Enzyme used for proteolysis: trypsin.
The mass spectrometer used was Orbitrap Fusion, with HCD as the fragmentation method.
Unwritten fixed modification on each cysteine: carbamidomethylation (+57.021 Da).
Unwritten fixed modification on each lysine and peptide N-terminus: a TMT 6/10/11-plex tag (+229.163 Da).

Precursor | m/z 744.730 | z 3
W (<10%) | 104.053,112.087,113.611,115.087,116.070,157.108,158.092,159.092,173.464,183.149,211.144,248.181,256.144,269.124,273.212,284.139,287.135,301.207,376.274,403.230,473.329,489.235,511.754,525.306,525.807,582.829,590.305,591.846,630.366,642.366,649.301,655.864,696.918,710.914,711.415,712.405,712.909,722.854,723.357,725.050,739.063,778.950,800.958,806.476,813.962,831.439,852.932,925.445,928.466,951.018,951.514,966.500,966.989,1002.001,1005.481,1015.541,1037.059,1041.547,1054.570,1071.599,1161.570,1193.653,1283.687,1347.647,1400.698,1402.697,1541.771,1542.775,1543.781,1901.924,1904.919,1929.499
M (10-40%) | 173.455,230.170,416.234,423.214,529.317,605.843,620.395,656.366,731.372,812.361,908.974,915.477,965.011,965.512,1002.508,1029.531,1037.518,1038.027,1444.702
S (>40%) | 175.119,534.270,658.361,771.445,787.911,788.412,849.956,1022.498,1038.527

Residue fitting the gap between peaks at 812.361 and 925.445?
The separation is 113.084, consistent with leucine or isoleucine (L/I) at residue mass 113.084.

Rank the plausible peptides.
ADLELPWRPLYDMVER
Reliability: 99%

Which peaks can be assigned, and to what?
mz,ion
849.96,b12²⁺
1022.50,y8
658.36,b4
534.27,y4
771.45,b5
175.12,y1
788.41,y12²⁺ isotope
787.91,y12²⁺
1029.53,b15²⁺
915.48,b13²⁺
416.23,b2
908.97,y14²⁺
605.84,b8²⁺
965.51,b14²⁺ isotope
230.17,intact tag
965.01,b14²⁺
812.36,y6
1444.70,y11-NH3
529.32,b3
731.37,y11²⁺
1161.57,y9-NH3
284.14,int PW
301.21,b1
1347.65,y10-NH3
630.37,a4
287.14,y2-NH3
1193.65,b8-NH3
511.75,y8²⁺
256.14,int PW-CO
1054.57,b7
183.15,int LP-CO
112.09,immonium R-NH3
925.45,y7
158.09,y1-NH3
711.42,b10²⁺ isotope
159.09,immonium W
104.05,immonium M
211.14,int LP
649.30,y5
489.24,int PLYD
273.21,a1
722.85,y11-NH3²⁺
403.23,y3
157.11,y1-H2O
710.91,b10²⁺